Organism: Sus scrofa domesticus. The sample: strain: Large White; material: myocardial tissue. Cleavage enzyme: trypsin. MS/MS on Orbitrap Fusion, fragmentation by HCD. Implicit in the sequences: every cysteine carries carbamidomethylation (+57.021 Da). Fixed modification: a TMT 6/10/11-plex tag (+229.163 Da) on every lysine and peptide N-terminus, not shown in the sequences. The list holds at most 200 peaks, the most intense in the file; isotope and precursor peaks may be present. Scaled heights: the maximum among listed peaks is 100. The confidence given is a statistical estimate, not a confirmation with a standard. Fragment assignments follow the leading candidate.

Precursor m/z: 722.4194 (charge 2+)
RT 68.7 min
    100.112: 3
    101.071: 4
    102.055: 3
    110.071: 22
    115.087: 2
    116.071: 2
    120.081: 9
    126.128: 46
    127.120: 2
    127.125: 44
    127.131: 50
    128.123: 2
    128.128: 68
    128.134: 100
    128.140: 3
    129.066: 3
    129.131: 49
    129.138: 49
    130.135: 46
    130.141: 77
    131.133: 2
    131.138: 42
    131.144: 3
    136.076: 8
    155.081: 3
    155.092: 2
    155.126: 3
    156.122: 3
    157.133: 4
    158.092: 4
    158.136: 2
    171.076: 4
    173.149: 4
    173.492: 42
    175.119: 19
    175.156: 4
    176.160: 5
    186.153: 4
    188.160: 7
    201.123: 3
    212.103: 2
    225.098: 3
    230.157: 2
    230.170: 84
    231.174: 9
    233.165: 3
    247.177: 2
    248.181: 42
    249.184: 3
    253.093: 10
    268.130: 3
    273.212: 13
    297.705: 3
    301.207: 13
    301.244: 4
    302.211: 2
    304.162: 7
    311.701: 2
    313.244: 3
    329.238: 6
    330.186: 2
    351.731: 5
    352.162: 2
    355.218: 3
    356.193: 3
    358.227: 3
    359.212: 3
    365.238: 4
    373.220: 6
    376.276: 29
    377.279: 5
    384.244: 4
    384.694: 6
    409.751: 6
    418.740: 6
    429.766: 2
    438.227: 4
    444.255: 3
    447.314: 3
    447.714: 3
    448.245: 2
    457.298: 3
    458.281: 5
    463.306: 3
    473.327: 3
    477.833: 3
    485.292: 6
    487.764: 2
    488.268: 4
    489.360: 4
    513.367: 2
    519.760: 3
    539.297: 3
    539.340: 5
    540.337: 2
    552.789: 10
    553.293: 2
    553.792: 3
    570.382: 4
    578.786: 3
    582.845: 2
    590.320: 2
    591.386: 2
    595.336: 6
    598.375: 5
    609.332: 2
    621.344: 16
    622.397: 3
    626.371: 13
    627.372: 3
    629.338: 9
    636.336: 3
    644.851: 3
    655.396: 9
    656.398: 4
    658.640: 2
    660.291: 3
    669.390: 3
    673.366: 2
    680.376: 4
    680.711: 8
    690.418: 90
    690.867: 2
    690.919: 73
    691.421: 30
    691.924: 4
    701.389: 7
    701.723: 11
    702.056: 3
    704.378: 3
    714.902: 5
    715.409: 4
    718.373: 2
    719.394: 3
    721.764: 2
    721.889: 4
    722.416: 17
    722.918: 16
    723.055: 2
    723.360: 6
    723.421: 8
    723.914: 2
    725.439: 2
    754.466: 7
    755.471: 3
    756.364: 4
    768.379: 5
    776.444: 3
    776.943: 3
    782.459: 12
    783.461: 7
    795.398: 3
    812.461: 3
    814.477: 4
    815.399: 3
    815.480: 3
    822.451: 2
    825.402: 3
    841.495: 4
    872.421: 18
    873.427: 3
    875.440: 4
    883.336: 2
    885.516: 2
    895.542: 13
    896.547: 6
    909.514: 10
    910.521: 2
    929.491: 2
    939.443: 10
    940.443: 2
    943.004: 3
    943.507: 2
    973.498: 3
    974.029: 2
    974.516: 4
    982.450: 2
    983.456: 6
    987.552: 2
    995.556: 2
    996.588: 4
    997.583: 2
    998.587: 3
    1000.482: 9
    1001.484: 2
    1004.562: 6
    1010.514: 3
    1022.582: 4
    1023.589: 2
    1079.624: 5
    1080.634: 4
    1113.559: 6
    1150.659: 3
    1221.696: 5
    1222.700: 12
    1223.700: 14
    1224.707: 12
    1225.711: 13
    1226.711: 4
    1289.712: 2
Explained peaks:
376.276  y1 +K
539.340  y2 +Y
626.371  y3 +S
725.439  y4 +V
782.459  y5 +G
895.542  y6 +L
996.588  y7 +T
301.207  b1 +A
448.245  b2 +M[Oxidation]
719.394  b5 +TLG
1079.624  y8-CH4SO
384.244  b2-CH4SO
485.292  b3-CH4SO
598.375  b4-CH4SO
655.396  b5-CH4SO
701.389  b5-H2O
754.466  b6-CH4SO
841.495  b7-CH4SO
1004.562  b8-CH4SO
273.212  a1
690.418  p-CH4SO^2
722.416  p^2
136.076  imm Y
230.170  tag ion
126.128  reporter
127.120  reporter
127.125  reporter
127.131  reporter
128.123  reporter
128.128  reporter
128.134  reporter
128.140  reporter
129.131  reporter
129.138  reporter
130.135  reporter
130.141  reporter
131.133  reporter
131.138  reporter
131.144  reporter
231.174  tag ion 13C
302.211  b1 13C
377.279  y1 13C
627.372  y3 13C
656.398  b5-CH4SO 13C
690.919  p-CH4SO^2 13C
691.421  p-CH4SO^2 13C2
691.924  p-CH4SO^2 13C3
722.918  p^2 13C
723.421  p^2 13C2
755.471  b6-CH4SO 13C
783.461  y5 13C
896.547  y6 13C
997.583  y7 13C
1080.634  y8-CH4SO 13C
Peptide: AM[Oxidation]TLGVSYK
Est. probability: 90%
PTMs: oxidation on M2
Chemical formula: C59[13C]8H112N12[15N]2O18S
Bonds covered: 8 of 8
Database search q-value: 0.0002